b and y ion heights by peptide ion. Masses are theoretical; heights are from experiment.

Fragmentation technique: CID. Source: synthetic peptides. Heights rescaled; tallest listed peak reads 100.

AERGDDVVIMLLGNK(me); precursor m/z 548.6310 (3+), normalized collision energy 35
275.171 5 y2
332.193 71 y3
345.204 5 y6²⁺
357.188 1 b3
372.170 3 b7²⁺
401.746 16 y7²⁺
421.704 14 b8²⁺
445.277 27 y4
451.281 4 y8²⁺
478.246 35 b9²⁺
529.237 10 b5
543.766 1 b10²⁺
558.361 23 y5
600.308 47 b11²⁺
644.263 2 b6
656.850 100 b12²⁺
685.361 18 b13²⁺
689.401 14 y6
722.403 2 y13²⁺
742.382 13 b14²⁺
743.332 12 b7
802.486 9 y7
842.400 17 b8
955.484 8 b9
1086.525 3 b10
1199.609 2 b11

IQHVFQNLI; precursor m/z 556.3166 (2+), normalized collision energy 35
242.150 2 b2
245.186 14 y2
359.229 8 y3
377.206 1 b6²⁺
379.209 5 b3
434.227 17 b7²⁺
435.745 1 y7²⁺
478.277 20 b4
487.287 8 y4
490.769 100 b8²⁺
499.775 10 y8²⁺
625.346 10 b5
634.356 9 y5
733.424 2 y6
753.404 15 b6
867.447 26 b7
870.483 4 y7
980.531 8 b8

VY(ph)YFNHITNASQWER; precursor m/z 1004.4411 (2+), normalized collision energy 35
304.162 2 y2
343.105 13 b2
445.709 2 y7²⁺
490.241 18 y3
506.169 18 b3
559.739 1 b8²⁺
616.760 2 b9²⁺
618.299 13 y4
621.305 3 y10²⁺
652.279 2 b10²⁺
653.237 9 b4
678.326 3 y11²⁺
705.331 38 y5
751.860 4 y12²⁺
767.280 11 b5
776.369 44 y6
833.392 40 y13²⁺
852.864 2 b13²⁺
890.411 49 y7
904.339 50 b6
917.385 2 b14²⁺
954.907 26 y14²⁺
991.459 100 y8
1017.423 36 b7
1104.543 56 y9
1118.471 8 b8
1232.514 21 b9
1241.602 61 y10
1303.551 37 b10
1355.645 41 y11
1390.583 3 b11
1502.714 13 y12
1518.641 10 b12
1665.777 4 y13
1704.721 5 b13
1833.763 14 b14

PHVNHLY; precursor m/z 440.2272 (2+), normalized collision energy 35
182.081 16 y1
235.119 31 b2
293.148 28 b5²⁺
295.165 16 y2
334.187 4 b3
349.690 100 b6²⁺
391.701 30 y6²⁺
432.224 54 y3
448.230 1 b4
546.267 7 y4
585.289 49 b5
645.336 24 y5
698.373 11 b6
782.394 5 y6

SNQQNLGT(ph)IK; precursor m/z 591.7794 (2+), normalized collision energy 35
202.082 15 b2
260.197 12 y2
306.162 1 y5²⁺
330.141 14 b3
427.213 9 y7²⁺
441.211 50 y3
458.199 20 b4
491.242 100 y8²⁺
498.232 91 y4
548.263 22 y9²⁺
572.242 15 b5
611.316 29 y5
685.326 29 b6
725.359 71 y6
742.348 18 b7
853.418 11 y7
923.362 4 b8
981.477 10 y8
1036.446 39 b9

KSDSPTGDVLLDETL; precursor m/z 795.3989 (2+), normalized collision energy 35
233.150 4 y2
331.161 1 b3
362.192 3 y3
418.193 4 b4
477.219 9 y4
500.751 2 b10²⁺
557.293 3 b11²⁺
590.303 16 y5
614.806 4 b12²⁺
616.294 5 b6
673.315 12 b7
679.328 18 b13²⁺
703.387 16 y6
729.852 100 b14²⁺
788.342 3 b8
887.411 28 b9
917.483 2 y8
974.504 2 y9
1000.495 32 b10
1113.579 59 b11
1172.604 11 y11
1228.606 16 b12
1259.637 2 y12
1357.648 25 b13

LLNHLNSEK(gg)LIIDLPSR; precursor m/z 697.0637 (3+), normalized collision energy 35
227.175 3 b2
262.151 2 y2
341.218 3 b3
350.703 1 y6²⁺
359.204 26 y3
461.243 1 b8²⁺
463.787 1 y8²⁺
472.288 100 y4
478.277 5 b4
582.312 35 b9²⁺
584.856 7 y9²⁺
587.315 58 y5
591.361 18 b5
638.854 50 b10²⁺
649.377 4 y10²⁺
700.399 4 y6
705.404 17 b6
749.915 4 y12²⁺
751.938 52 b12²⁺
792.436 11 b7
806.457 4 y13²⁺
809.452 22 b13²⁺
813.483 63 y7
865.994 14 b14²⁺
874.986 8 y14²⁺
914.520 15 b15²⁺
921.479 40 b8
926.567 24 y8
932.008 8 y15²⁺
958.036 8 b16²⁺
988.550 3 y16²⁺
1163.617 8 b9
1168.705 1 y9
1276.701 3 b10

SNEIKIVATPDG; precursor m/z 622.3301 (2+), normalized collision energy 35
191.066 1 y2
202.082 3 b2
288.119 85 y3
331.125 5 b3
389.167 45 y4
444.209 9 b4
460.204 19 y5
527.301 4 b10²⁺
559.272 8 y6
572.304 4 b5
578.814 1 y11²⁺
584.814 19 b11²⁺
672.356 5 y7
685.388 11 b6
784.456 44 b7
800.451 12 y8
855.493 54 b8
913.535 8 y9
956.541 100 b9
1042.578 5 y10

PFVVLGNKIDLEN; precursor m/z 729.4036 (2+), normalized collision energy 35
245.128 16 b2
262.103 7 y2
344.197 35 b3
375.187 6 y3
443.265 40 b4
490.214 7 y4
542.313 5 b10²⁺
556.349 63 b5
598.856 23 b11²⁺
603.298 8 y5
607.343 6 y11²⁺
613.371 12 b6
663.377 91 b12²⁺
680.877 2 y12²⁺
845.436 17 y7
855.509 14 b8
902.458 100 y8
968.593 32 b9
1015.542 41 y9
1083.620 26 b10
1114.610 21 y10
1196.704 49 b11
1213.679 13 y11
1325.746 17 b12

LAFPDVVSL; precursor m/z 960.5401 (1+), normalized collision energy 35
417.271 1 y4
544.277 5 b5
629.350 91 y6
643.345 35 b6
742.413 100 b7
776.419 50 y7
829.445 42 b8
847.456 37 y8

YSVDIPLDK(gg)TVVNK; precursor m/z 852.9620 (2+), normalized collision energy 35
251.103 1 b2
261.156 2 y2
360.224 3 y3
459.293 2 y4
465.198 11 b4
560.340 13 y5
564.325 8 y9²⁺
578.282 10 b5
620.867 4 y10²⁺
678.380 3 y11²⁺
727.914 4 y12²⁺
771.430 2 y13²⁺
802.478 7 y6
903.446 1 b8
917.505 4 y7
1030.589 2 y8
1127.642 100 y9
1145.584 1 b9
1240.726 6 y10
1345.700 2 b11
1355.753 4 y11
1444.768 3 b12